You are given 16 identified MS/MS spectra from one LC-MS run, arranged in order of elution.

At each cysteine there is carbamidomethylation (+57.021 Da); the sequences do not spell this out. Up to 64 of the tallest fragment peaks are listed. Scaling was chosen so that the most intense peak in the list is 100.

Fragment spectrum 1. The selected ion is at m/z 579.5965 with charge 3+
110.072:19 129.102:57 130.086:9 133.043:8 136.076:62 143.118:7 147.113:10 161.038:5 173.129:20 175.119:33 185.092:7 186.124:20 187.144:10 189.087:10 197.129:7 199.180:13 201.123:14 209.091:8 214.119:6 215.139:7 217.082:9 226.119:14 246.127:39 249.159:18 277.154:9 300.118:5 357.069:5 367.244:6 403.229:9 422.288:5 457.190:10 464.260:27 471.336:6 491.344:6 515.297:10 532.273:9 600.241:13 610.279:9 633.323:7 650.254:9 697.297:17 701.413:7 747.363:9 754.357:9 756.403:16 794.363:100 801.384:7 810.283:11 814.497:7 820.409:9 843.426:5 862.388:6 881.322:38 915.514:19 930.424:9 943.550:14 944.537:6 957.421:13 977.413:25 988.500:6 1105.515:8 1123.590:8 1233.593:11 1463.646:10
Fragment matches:
m/z 175.119: y1 +R
m/z 403.229: y3 +LD
m/z 532.273: y4 +E
m/z 633.323: y5 +T
m/z 747.363: y6 +N
m/z 862.388: y7 +D
m/z 977.413: y8 +D
m/z 1105.515: y9 +K
m/z 1233.593: y10 +K
m/z 1463.646: y12 +DD
m/z 133.043: a1
m/z 246.127: a2
Plausible peptides:
- CIDDKKDDNTELDR (0.99)
Chemical formula: C68H113N21O30S; Precursor mass error: -0.4 ppm; Cleavages seen: 10 of 13; Neutral mass: 1735.768 Da; Residues the ladder does not order: C1-I2, L12-D13

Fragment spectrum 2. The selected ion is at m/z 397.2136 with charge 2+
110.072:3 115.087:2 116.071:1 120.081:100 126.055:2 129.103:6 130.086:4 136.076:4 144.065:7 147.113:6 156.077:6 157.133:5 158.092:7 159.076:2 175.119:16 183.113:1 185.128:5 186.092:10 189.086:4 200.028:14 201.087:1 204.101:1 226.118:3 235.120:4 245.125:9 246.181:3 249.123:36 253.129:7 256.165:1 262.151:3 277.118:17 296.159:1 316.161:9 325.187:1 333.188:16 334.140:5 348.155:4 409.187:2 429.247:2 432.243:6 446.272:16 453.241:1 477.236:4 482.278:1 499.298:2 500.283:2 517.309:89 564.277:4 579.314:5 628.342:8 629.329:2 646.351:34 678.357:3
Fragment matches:
m/z 175.119: y1 +R
m/z 262.151: y2 +S
m/z 333.188: y3 +A
m/z 446.272: y4 +L
m/z 517.309: y5 +A
m/z 646.351: y6 +E
m/z 277.118: b2 +FE
m/z 348.155: b3 +A
m/z 158.092: y1-NH3
m/z 245.125: y2-NH3
m/z 316.161: y3-NH3
m/z 429.247: y4-NH3
m/z 499.298: y5-H2O
m/z 500.283: y5-NH3
m/z 628.342: y6-H2O
m/z 629.329: y6-NH3
m/z 249.123: a2
m/z 157.133: int(AL-CO)
m/z 159.076: int(AS)
m/z 185.128: int(AL)
m/z 201.087: int(EA)
m/z 256.165: int(ALA)
m/z 120.081: imm(F)
Plausible peptides:
- FEALASR (0.99)
Chemical formula: C35H56N10O11; Precursor mass error: -0.4 ppm; Cleavages seen: 6 of 6; Neutral mass: 792.413 Da; Residues the ladder does not order: none

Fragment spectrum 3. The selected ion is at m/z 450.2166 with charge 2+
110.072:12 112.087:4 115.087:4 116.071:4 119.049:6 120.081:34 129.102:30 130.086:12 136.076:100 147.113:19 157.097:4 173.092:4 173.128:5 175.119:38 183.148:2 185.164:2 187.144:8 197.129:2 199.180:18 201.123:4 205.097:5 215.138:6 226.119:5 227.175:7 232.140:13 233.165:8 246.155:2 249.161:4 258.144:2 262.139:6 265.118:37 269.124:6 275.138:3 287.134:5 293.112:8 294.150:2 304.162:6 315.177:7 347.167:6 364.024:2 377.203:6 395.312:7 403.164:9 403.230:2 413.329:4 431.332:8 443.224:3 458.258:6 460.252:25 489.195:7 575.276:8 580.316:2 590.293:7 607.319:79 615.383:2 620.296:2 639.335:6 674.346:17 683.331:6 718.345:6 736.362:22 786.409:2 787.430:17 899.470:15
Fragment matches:
m/z 175.119: y1 +R
m/z 304.162: y2 +E
m/z 403.230: y3 +V
m/z 460.252: y4 +G
m/z 607.319: y5 +F
m/z 736.362: y6 +E
m/z 293.112: b2 +YE
m/z 287.134: y2-NH3
m/z 443.224: y4-NH3
m/z 590.293: y5-NH3
m/z 718.345: y6-H2O
m/z 265.118: a2
m/z 129.102: int(GV-CO)
m/z 157.097: int(GV)
m/z 205.097: int(FG)
m/z 112.087: imm(R-NH3)
m/z 120.081: imm(F)
m/z 136.076: imm(Y)
Plausible peptides:
- YEFGVER (0.99)
Chemical formula: C41H58N10O13; Precursor mass error: +0.2 ppm; Cleavages seen: 6 of 6; Neutral mass: 898.419 Da; Residues the ladder does not order: none

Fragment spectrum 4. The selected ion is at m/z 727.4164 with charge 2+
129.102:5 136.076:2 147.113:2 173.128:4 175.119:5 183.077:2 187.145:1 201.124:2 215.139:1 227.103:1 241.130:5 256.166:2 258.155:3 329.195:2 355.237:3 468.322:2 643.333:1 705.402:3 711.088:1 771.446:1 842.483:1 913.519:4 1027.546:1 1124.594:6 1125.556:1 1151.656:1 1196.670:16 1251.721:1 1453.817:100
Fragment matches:
m/z 175.119: y1 +R
m/z 771.446: y8
m/z 842.483: y9 +A
m/z 913.519: y10 +A
m/z 1196.670: y13 +PSV
m/z 258.155: b2 +TR
m/z 1151.656: b13
m/z 241.130: b2-NH3
m/z 1453.817: precursor
Plausible peptides:
- TRPSVAAGAVGLAQR (0.90)
Chemical formula: C61H108N22O19; Precursor mass error: +1.5 ppm; Cleavages seen: 6 of 14; Neutral mass: 1452.818 Da; Residues the ladder does not order: T1-R2, P3-V5, G8-A13

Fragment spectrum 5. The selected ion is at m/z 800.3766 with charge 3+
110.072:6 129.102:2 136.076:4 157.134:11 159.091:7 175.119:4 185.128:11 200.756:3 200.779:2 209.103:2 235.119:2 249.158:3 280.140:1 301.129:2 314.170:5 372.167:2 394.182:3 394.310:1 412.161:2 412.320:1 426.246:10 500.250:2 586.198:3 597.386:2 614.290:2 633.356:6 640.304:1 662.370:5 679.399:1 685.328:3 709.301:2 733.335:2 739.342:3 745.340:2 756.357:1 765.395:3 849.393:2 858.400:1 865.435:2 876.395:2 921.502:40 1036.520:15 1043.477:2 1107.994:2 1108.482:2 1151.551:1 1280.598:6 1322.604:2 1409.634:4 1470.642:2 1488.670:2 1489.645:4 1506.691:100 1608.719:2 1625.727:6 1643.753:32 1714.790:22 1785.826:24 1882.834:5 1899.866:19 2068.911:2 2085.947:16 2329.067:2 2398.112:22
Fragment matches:
m/z 175.119: y1 +R
m/z 426.246: y4 +PPG
m/z 679.399: y6 +PR
m/z 921.502: y9 +GGQ
m/z 1036.520: y10 +D
m/z 1151.551: y11 +D
m/z 1280.598: y12 +E
m/z 1409.634: y13 +E
m/z 1506.691: y14 +P
m/z 1643.753: y15 +H
m/z 1714.790: y16 +A
m/z 1785.826: y17 +A
m/z 1899.866: y18 +N
m/z 2085.947: y19 +W
m/z 1043.477: y19(2+)
m/z 1107.994: y20(2+) +E
m/z 185.128: b2 +AL
m/z 314.170: b3 +E
m/z 500.250: b4 +W
m/z 614.290: b5 +N
m/z 685.328: b6 +A
m/z 662.370: y6-NH3
m/z 1488.670: y14-H2O
m/z 745.340: y14-NH3(2+)
m/z 1625.727: y15-H2O
m/z 849.393: y16-NH3(2+)
m/z 1882.834: y18-NH3
m/z 2068.911: y19-NH3
m/z 739.342: b7-NH3
m/z 876.395: b8-NH3
m/z 157.134: a2
m/z 209.103: int(AH)
m/z 235.119: int(HP)
m/z 280.140: int(AAH)
m/z 301.129: int(WN)
m/z 372.167: int(WNA)
m/z 394.182: int(NAAH)
m/z 586.198: int(PEEDD)
m/z 110.072: imm(H)
m/z 159.091: imm(W)
Plausible peptides:
- ALEWNAAHPEEDDGGQPRPPGR (0.99)
Chemical formula: C102H151N33O35; Precursor mass error: +1.2 ppm; Cleavages seen: 15 of 21; Neutral mass: 2398.108 Da; Residues the ladder does not order: A1-L2, G14-Q16, P17-R18, P19-G21

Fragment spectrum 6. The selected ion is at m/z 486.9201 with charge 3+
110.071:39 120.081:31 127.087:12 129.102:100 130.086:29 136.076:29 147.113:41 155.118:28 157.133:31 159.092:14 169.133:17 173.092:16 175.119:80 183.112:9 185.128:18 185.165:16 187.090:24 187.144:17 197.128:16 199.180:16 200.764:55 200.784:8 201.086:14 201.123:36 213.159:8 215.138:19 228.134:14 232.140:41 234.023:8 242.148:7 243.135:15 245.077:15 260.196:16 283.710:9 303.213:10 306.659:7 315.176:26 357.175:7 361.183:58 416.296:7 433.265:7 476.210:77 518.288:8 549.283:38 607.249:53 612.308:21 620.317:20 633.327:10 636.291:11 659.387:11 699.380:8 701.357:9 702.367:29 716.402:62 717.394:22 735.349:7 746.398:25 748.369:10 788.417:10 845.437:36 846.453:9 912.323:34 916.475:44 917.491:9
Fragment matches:
m/z 175.119: y1 +R
m/z 549.283: y4 +CIT
m/z 620.317: y5 +A
m/z 612.308: b5
m/z 306.659: b5(2+)
Plausible peptides:
- KRDPDINACITR (0.90)
Chemical formula: C59H103N21O20S; Precursor mass error: -1.7 ppm; Cleavages seen: 4 of 11; Neutral mass: 1457.738 Da; Residues the ladder does not order: K1-D5, I6-N7, C9-T11

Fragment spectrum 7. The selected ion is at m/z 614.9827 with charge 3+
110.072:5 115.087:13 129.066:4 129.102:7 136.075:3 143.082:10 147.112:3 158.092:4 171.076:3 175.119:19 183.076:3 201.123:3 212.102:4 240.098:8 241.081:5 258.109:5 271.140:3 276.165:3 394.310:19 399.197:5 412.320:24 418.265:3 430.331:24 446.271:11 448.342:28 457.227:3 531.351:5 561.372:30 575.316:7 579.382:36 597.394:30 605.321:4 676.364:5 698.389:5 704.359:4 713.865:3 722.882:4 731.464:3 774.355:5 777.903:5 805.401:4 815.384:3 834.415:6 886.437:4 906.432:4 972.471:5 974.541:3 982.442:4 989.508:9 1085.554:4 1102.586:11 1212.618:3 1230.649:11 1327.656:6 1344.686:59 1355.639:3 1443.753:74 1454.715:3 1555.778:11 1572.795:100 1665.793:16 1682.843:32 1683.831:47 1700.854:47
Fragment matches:
m/z 175.119: y1 +R
m/z 446.271: y4 +SAL
m/z 575.316: y5 +E
m/z 704.359: y6 +E
m/z 989.508: y8 +RE
m/z 1102.586: y9 +L
m/z 1230.649: y10 +Q
m/z 1344.686: y11 +N
m/z 1443.753: y12 +V
m/z 1572.795: y13 +E
m/z 1700.854: y14 +Q
m/z 143.082: b2 +AA
m/z 271.140: b3 +Q
m/z 158.092: y1-NH3
m/z 815.384: y7-H2O
m/z 972.471: y8-NH3
m/z 1085.554: y9-NH3
m/z 1327.656: y11-NH3
m/z 713.865: y12-NH3(2+)
m/z 1555.778: y13-NH3
m/z 777.903: y13-H2O(2+)
m/z 1682.843: y14-H2O
m/z 1683.831: y14-NH3
m/z 115.087: a2
m/z 240.098: int(QE-H2O)
m/z 258.109: int(QE)
Plausible peptides:
- AAQEVNQLREEESALR (0.99)
Chemical formula: C75H127N25O29; Precursor mass error: +1.7 ppm; Cleavages seen: 11 of 15; Neutral mass: 1841.926 Da; Residues the ladder does not order: R9-E10, S13-L15

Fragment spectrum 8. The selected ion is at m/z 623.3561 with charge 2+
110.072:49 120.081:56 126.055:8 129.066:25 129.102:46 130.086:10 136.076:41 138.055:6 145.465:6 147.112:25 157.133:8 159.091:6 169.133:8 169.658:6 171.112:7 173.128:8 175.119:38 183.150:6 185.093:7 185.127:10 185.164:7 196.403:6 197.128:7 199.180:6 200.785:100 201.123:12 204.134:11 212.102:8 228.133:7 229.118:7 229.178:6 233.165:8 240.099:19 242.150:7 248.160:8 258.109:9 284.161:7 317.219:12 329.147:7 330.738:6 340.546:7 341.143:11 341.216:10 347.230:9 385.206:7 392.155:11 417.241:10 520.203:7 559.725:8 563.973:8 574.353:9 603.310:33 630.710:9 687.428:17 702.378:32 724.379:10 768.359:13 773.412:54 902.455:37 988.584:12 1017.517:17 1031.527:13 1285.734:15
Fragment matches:
m/z 147.112: y1 +K
m/z 248.160: y2 +T
m/z 347.230: y3 +V
m/z 574.353: y5 +NL
m/z 687.428: y6 +L
m/z 988.584: y9 +TSI
m/z 258.109: b2 +EQ
m/z 129.102: y1-H2O
m/z 130.086: y1-NH3
m/z 240.099: b2-H2O
m/z 341.143: b3-H2O
Plausible peptides:
- EQTSILNLVTK (0.90)
Chemical formula: C54H96N14O19; Precursor mass error: +0.0 ppm; Cleavages seen: 6 of 10; Neutral mass: 1244.698 Da; Residues the ladder does not order: E1-Q2, T3-I5, N7-L8
Probably co-isolated: LTQEAVADLER, charge 2, m/z 622.83; its peaks: y1 175.119, y3 417.241, y5 603.310, y6 702.378, y7 773.412, y8 902.455

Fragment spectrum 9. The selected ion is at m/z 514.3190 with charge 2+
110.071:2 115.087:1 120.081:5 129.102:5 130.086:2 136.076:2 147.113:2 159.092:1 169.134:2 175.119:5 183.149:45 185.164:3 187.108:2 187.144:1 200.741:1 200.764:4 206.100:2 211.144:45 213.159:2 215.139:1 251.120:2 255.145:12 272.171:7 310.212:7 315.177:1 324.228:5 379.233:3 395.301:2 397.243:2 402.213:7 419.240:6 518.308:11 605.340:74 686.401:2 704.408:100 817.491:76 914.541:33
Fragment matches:
m/z 175.119: y1 +R
m/z 272.171: y2 +P
m/z 419.240: y3 +F
m/z 518.308: y4 +V
m/z 605.340: y5 +S
m/z 704.408: y6 +V
m/z 817.491: y7 +L
m/z 914.541: y8 +P
m/z 211.144: b2 +LP
m/z 324.228: b3 +L
m/z 255.145: y2-NH3
m/z 402.213: y3-NH3
m/z 686.401: y6-H2O
m/z 183.149: a2
m/z 185.164: int(LV-CO)
m/z 187.108: int(VS)
m/z 213.159: int(LV)
m/z 310.212: int(PLV)
m/z 397.243: int(PLVS)
m/z 120.081: imm(F)
Plausible peptides:
- LPLVSVFPR (0.99)
Chemical formula: C50H82N12O11; Precursor mass error: +0.8 ppm; Cleavages seen: 8 of 8; Neutral mass: 1026.623 Da; Residues the ladder does not order: none

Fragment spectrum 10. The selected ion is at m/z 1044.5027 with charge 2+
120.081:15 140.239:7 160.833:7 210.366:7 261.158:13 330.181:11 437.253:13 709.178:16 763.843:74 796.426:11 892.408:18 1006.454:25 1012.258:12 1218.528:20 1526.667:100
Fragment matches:
m/z 437.253: y3 +YVR
m/z 892.408: y7
m/z 1006.454: y8 +N
m/z 1218.528: y10 +PD
m/z 1526.667: y13 +PPN
m/z 763.843: y13(2+)
m/z 261.158: b2 +FL
m/z 330.181: b3-H2O
m/z 120.081: imm(F)
Plausible peptides:
- FLSLTPPNPDNPNEDYVR (0.90)
Chemical formula: C93H138N24O31; Precursor mass error: -2.5 ppm; Cleavages seen: 6 of 17; Neutral mass: 2086.991 Da; Residues the ladder does not order: F1-L2, S3-T5, P6-N8, P9-D10, P12-D15, Y16-R18

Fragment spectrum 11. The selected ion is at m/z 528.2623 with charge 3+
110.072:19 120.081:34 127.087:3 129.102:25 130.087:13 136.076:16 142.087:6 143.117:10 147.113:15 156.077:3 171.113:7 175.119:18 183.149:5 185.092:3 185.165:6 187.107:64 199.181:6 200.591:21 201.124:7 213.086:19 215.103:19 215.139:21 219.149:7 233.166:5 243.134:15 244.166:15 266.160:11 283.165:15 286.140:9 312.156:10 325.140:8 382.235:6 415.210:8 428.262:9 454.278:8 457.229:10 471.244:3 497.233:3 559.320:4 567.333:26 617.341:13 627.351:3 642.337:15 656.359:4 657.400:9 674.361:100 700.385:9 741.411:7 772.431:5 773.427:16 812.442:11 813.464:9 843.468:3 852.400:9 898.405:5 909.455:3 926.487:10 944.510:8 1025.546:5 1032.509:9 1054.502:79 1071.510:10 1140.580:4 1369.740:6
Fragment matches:
m/z 147.113: y1 +K
m/z 415.210: y3 +HM
m/z 642.337: y5 +LN
m/z 741.411: y6 +V
m/z 812.442: y7 +A
m/z 926.487: y8 +N
m/z 1025.546: y9 +V
m/z 1140.580: y10 +D
m/z 215.103: b2 +DV
m/z 129.102: y1-H2O
m/z 130.087: y1-NH3
m/z 909.455: y8-NH3
m/z 187.107: a2
m/z 312.156: int(PDV)
m/z 497.233: int(PDVNA)
m/z 110.072: imm(H)
Plausible peptides:
- DVMPDVNAVLNHMK (0.99)
Chemical formula: C67H111N19O21S2; Precursor mass error: +0.5 ppm; Cleavages seen: 9 of 13; Neutral mass: 1581.765 Da; Residues the ladder does not order: D1-V2, M3-P4, L10-N11, H12-M13
Probably co-isolated: VFFDMTADTKPVGR, charge 3, m/z 528.60; its peaks: y1 175.119, y4 428.262, y6 657.400, y7 772.431, y8 843.468, y9 944.510

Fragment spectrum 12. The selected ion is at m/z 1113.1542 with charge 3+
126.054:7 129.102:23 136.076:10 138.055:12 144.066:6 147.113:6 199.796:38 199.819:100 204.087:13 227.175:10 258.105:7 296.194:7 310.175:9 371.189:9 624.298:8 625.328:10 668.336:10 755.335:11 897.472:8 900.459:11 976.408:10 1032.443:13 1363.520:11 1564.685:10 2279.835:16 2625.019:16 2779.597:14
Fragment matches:
m/z 147.113: y1 +K
m/z 310.175: y2 +Y
m/z 624.298: y5 +ENA
m/z 755.335: y6 +M
m/z 1032.443: y9 +GGY
m/z 1363.520: y12 +GCN
m/z 227.175: b2 +LL
m/z 900.459: b8
m/z 129.102: y1-H2O
m/z 296.194: b3-H2O
m/z 371.189: int(QEL)
m/z 136.076: imm(Y)
Plausible peptides:
- LLSLSEQELLDCDTLDEGCNGGYMENAYK (0.90)
Chemical formula: C139H217N35O54S3; Precursor mass error: -1.9 ppm; Cleavages seen: 8 of 28; Neutral mass: 3336.441 Da; Residues the ladder does not order: S3-E8, L9-E17, G18-N20, G21-Y23, E25-A27

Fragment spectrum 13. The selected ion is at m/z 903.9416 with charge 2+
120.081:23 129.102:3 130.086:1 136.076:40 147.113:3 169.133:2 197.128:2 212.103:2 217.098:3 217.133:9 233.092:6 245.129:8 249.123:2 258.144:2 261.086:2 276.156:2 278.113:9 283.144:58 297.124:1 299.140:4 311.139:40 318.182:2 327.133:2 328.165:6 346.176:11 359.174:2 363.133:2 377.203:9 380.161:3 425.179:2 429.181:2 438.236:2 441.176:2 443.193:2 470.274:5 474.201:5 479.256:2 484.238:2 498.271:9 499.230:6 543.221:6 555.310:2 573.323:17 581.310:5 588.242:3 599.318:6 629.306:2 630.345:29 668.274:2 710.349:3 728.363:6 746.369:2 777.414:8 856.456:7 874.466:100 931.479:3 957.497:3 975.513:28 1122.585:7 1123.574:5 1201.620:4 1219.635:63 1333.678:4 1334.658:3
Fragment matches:
m/z 147.113: y1 +K
m/z 276.156: y2 +E
m/z 377.203: y3 +T
m/z 573.323: y5 +PV
m/z 630.345: y6 +G
m/z 777.414: y7 +F
m/z 874.466: y8 +P
m/z 975.513: y9 +T
m/z 1122.585: y10 +F
m/z 1219.635: y11 +P
m/z 1333.678: y12 +N
m/z 311.139: b2 +FY
m/z 474.201: b3 +Y
m/z 588.242: b4 +N
m/z 129.102: y1-H2O
m/z 130.086: y1-NH3
m/z 258.144: y2-H2O
m/z 555.310: y5-H2O
m/z 856.456: y8-H2O
m/z 957.497: y9-H2O
m/z 479.256: y9-H2O(2+)
m/z 1201.620: y11-H2O
m/z 668.274: b5-NH3
m/z 283.144: a2
m/z 169.133: int(PV-CO)
m/z 197.128: int(PV)
m/z 212.103: int(NP)
m/z 217.133: int(PF-CO)
m/z 245.129: int(PF)
m/z 249.123: int(FT)
m/z 278.113: int(YN)
m/z 299.140: int(YY-CO)
m/z 327.133: int(YY)
m/z 328.165: int(PFT-H2O)
m/z 346.176: int(PFT)
m/z 359.174: int(NPF)
m/z 441.176: int(YYN)
m/z 498.271: int(PFGPV)
m/z 599.318: int(PFGPVT)
m/z 120.081: imm(F)
m/z 136.076: imm(Y)
Plausible peptides:
- FYYNPFTPFGPVTEK (0.99)
Chemical formula: C90H119N17O23; Precursor mass error: +1.2 ppm; Cleavages seen: 12 of 14; Neutral mass: 1805.869 Da; Residues the ladder does not order: F1-Y2, P11-V12

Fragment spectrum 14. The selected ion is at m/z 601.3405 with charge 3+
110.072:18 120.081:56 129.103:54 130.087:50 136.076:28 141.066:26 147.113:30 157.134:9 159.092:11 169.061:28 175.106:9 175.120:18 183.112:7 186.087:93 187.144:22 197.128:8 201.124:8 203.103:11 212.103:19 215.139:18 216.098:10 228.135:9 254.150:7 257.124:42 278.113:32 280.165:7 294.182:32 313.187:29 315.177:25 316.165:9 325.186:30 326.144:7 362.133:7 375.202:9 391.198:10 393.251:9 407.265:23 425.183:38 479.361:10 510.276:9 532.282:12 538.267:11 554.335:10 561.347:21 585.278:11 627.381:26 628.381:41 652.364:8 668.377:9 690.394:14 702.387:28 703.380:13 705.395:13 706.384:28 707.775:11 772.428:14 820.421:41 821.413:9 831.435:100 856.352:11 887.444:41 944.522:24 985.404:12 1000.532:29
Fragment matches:
m/z 147.113: y1 +K
m/z 393.251: y3 +FV
m/z 197.128: y3(2+)
m/z 561.347: y5 +PA
m/z 705.395: y7 +GS
m/z 820.421: y8 +D
m/z 129.103: y1-H2O
m/z 130.087: y1-NH3
m/z 326.144: b4-H2O
m/z 120.081: imm(F)
Plausible peptides:
- AGNTVVLTLLDGSPAFVK (0.85)
- none of these (0.15)
Chemical formula: C82H136N20O25; Precursor mass error: +0.6 ppm; Cleavages seen: 5 of 17; Neutral mass: 1801.000 Da; Residues the ladder does not order: A1-L10, G12-S13, P14-A15, F16-V17
Probably co-isolated: ANALYNFIFK, charge 2, m/z 600.83; its peaks: b2 186.087, b3 257.124, y2 294.182, y3 407.265, y4 554.335, y5 668.377, y7 944.522

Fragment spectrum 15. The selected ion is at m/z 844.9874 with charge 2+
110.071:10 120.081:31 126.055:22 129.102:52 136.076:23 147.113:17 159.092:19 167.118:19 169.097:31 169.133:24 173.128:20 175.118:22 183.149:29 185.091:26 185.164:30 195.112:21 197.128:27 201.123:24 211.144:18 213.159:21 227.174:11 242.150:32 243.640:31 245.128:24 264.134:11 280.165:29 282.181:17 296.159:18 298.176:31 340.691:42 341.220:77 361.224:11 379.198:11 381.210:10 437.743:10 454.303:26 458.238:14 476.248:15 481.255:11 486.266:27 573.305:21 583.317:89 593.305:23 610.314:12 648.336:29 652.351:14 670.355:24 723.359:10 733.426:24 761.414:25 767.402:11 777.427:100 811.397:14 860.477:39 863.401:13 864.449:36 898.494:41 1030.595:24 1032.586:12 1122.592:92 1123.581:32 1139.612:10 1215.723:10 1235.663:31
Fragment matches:
m/z 147.113: y1 +K
m/z 811.397: y6
m/z 1122.592: y9 +PTL
m/z 1235.663: y10 +L
m/z 213.159: b2 +VL
m/z 341.220: b3 +Q
m/z 454.303: b4 +I
m/z 129.102: y1-H2O
m/z 185.164: a2
m/z 136.076: imm(Y)
Plausible peptides:
- VLQILPTLVCYEIK (0.90)
Chemical formula: C79H133N17O21S; Precursor mass error: +1.2 ppm; Cleavages seen: 6 of 13; Neutral mass: 1687.960 Da; Residues the ladder does not order: V1-L2, P6-L8, V9-I13

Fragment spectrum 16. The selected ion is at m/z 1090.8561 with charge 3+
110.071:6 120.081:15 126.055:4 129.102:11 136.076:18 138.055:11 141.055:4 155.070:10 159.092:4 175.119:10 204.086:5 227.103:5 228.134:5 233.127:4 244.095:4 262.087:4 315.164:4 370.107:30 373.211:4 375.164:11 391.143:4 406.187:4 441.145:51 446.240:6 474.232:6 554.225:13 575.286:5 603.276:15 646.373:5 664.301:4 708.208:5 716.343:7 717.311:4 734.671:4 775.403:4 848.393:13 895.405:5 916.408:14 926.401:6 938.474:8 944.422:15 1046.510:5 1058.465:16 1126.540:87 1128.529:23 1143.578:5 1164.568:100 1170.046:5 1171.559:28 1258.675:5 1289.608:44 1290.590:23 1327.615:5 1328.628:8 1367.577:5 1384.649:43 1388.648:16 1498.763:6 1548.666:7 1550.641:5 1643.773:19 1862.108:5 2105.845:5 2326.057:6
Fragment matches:
m/z 175.119: y1 +R
m/z 646.373: y5
m/z 775.403: y6 +E
m/z 938.474: y7 +Y
m/z 1164.568: y9 +PE
m/z 1327.615: y10 +Y
m/z 1384.649: y11 +G
m/z 228.134: b2 +VQ
m/z 895.405: b8
m/z 1058.465: b9 +Y
m/z 1171.559: b10 +I
m/z 716.343: b12(2+) +PY
m/z 375.164: int(PYGG)
m/z 474.232: int(PYGGV)
m/z 603.276: int(PYGGVE)
m/z 110.071: imm(H)
m/z 136.076: imm(Y)
Plausible peptides:
- VQPSHSVCYIPYGGVEIGYPEYEIMVQR (0.90)
Chemical formula: C148H220N36O44S2; Precursor mass error: -1.9 ppm; Cleavages seen: 12 of 27; Neutral mass: 3269.546 Da; Residues the ladder does not order: V1-Q2, P3-C8, P11-Y12, G13-I17, P20-E21, I24-Q27

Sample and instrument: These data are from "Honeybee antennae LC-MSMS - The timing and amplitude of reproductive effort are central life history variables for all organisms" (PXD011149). Material from Apis mellifera was analysed. The enzyme used for digestion was trypsin. Instrument: Q Exactive.